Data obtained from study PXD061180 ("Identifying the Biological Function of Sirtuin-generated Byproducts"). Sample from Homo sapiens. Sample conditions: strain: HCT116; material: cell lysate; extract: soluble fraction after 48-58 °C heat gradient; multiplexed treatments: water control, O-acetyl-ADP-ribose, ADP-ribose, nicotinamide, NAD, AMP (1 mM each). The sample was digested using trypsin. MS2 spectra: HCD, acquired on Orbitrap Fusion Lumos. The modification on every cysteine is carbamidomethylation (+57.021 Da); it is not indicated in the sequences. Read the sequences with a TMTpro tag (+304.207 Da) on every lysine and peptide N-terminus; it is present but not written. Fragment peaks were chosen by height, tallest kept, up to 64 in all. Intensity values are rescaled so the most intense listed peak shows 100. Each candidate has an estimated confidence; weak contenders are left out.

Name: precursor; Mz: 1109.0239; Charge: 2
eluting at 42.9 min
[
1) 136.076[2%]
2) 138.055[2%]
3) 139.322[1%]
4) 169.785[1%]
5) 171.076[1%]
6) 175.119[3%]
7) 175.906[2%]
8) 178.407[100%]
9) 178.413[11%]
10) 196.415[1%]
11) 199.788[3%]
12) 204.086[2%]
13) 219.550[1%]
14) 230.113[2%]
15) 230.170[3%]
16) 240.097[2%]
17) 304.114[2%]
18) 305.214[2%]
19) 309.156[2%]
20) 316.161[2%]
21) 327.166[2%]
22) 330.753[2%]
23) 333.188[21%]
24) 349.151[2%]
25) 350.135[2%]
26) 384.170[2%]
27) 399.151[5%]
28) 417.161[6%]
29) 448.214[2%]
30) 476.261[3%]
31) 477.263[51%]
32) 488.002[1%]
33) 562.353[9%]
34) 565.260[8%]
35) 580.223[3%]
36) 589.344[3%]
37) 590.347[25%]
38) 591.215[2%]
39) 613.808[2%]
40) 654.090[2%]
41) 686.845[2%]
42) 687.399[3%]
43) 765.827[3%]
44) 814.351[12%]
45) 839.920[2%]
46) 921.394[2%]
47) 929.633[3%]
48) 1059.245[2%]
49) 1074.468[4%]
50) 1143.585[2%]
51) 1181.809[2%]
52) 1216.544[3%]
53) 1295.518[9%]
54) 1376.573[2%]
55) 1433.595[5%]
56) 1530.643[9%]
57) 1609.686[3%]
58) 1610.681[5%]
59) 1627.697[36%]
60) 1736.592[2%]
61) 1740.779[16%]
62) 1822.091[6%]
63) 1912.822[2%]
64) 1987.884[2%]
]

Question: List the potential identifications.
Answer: GDIPPGCAAYGFVCDGTR, probability 99%

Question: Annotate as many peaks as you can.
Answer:
- 175.119: y1
- 333.188: y3
- 448.214: y4
- 1074.468: y9
- 1216.544: y11
- 1376.573: y12
- 1433.595: y13
- 1530.643: y14
- 765.827: y14^2
- 1627.697: y15
- 814.351: y15^2
- 1740.779: y16
- 477.263: b2
- 590.347: b3
- 687.399: b4
- 1143.585: b9
- 316.161: y3-NH3
- 591.215: y5-NH3
- 1609.686: y15-H2O
- 1610.681: y15-NH3
- 562.353: a3
- 136.076: Imm-Y
- 305.214: tag ion

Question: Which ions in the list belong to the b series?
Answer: b2, b3, b4 and b9.

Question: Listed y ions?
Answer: y1, y3, y4, y9, y11, y12, y13, y14, y15 and y16.